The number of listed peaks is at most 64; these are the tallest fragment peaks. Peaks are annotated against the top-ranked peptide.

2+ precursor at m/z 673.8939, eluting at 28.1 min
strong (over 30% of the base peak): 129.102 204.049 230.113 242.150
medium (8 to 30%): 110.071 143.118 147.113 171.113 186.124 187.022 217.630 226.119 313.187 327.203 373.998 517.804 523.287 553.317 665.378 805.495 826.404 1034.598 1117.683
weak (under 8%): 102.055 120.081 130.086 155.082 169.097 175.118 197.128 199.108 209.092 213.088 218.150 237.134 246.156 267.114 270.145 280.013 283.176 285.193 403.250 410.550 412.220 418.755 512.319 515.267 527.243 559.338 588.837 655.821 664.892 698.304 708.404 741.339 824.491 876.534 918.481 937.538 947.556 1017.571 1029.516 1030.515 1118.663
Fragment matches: 143.12 [a2] | 169.10 [int AP] | 171.11 [b2] | 186.12 [int KG] | 197.13 [int PV] | 199.11 [int PT] | 213.09 [y2-NH3] | 230.11 [y2] | 242.15 [b3] | 270.15 [int APT] | 283.18 [int GKP] | 285.19 [a4] | 313.19 [b4] | 327.20 [int PTK] | 418.76 [y8++] | 512.32 [int PTKGK] | 517.80 [y10++] | 523.29 [y5] | 553.32 [y11++] | 559.34 [b12++] | 588.84 [y12++] | 664.89 [p-H2O++] | 665.38 [p-NH3++] | 708.40 [y7] | 824.49 [b9] | 937.54 [y9] | 1017.57 [y10-NH3] | 1034.60 [y10]
Assignment: AVAAPTKGKPPVPN
Est. probability: 99%
Chemical formula: C61H103N17O17 | Calculated mass: 1345.7718 Da | Bonds covered: 8 of 13 | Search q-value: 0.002

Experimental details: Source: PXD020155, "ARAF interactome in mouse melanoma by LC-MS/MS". This sample is of Mus musculus origin. NP40 lysis; anti-ARAF immunoprecipitation with protein-A magnetic beads; on-bead trypsin/LysC digestion; C18 StageTip desalting; nanoLC on a 50 cm C18 column; Q Exactive HF-X, data-dependent top-20 HCD, label-free. Experimental condition: strain: NRAS-mutated mouse melanoma cells; material: cultured melanoma cells; medium: HAM F-12 with 10% fetal bovine serum; extract: anti-ARAF immunoprecipitation, on-bead tryptic digest. Peptides were generated by digestion with trypsin. Data were collected with HCD fragmentation on Q Exactive HF-X.